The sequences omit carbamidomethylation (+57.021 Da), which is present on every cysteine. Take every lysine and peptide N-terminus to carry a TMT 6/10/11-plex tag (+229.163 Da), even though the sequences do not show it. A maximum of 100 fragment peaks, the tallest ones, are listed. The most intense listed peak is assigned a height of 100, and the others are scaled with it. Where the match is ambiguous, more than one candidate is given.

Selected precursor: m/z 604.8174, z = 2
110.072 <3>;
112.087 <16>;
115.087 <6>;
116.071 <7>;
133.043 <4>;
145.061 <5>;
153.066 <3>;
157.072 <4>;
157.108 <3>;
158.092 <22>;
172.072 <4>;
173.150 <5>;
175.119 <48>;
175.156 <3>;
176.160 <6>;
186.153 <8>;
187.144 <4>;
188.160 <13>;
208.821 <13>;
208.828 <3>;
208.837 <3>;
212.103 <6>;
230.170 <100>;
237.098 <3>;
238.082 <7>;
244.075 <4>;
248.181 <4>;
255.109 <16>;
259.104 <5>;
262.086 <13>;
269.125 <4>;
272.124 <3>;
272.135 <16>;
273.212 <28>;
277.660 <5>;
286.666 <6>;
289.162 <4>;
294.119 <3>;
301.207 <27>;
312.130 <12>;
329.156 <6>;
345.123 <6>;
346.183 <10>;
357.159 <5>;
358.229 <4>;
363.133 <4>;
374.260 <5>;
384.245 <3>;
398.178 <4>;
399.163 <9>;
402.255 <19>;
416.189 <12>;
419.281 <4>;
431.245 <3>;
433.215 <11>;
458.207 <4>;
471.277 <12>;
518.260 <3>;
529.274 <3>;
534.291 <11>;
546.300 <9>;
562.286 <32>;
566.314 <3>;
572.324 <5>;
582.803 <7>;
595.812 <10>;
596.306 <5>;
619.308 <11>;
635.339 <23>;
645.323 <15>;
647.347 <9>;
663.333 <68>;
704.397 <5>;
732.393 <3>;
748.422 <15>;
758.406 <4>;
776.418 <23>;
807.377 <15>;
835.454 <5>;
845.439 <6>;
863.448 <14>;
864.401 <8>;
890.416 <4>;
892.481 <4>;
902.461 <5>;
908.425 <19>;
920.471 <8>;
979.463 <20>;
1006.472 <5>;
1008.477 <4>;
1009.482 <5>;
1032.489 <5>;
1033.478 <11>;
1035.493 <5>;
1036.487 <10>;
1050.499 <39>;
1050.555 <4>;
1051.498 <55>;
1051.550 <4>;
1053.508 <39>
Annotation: 175.119 (y1) | 289.162 (y2) | 346.183 (y3) | 433.215 (y4) | 546.300 (y5) | 647.347 (y6) | 807.377 (y7) | 908.425 (y8) | 301.207 (b1) | 402.255 (b2) | 562.286 (b3) | 663.333 (b4) | 776.418 (b5) | 863.448 (b6) | 920.471 (b7) | 157.108 (y1-18) | 158.092 (y1-17) | 272.135 (y2-17) | 329.156 (y3-17) | 416.189 (y4-17) | 529.274 (y5-17) | 890.416 (y8-18) | 384.245 (b2-18) | 645.323 (b4-18) | 758.406 (b5-18) | 845.439 (b6-18) | 902.461 (b7-18) | 273.212 (a1) | 374.260 (a2) | 534.291 (a3) | 635.339 (a4) | 748.422 (a5) | 835.454 (a6) | 892.481 (a7) | 595.812 (precursor-18^2) | 596.306 (precursor-17^2) | 145.061 (int. SG) | 172.072 (int. GN) | 244.075 (int. TC-18) | 259.104 (int. SGN) | 262.086 (int. TC) | 345.123 (int. TCT-18) | 363.133 (int. TCT) | 112.087 (immonium R-17) | 133.043 (immonium C(cam)) | 230.170 (cleaved tag)
Possible sequences:
- ATCTLSGNR (99%)
PTMs: only the fixed ones | Precursor error: +1.7 ppm | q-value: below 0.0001 | Species: Homo sapiens | Measured neutral mass: 1207.620 Da

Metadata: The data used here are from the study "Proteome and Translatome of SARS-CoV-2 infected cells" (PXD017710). The material is from Homo sapiens. Peptides were produced with trypsin as the protease. MS/MS on Q Exactive HF, fragmentation by HCD.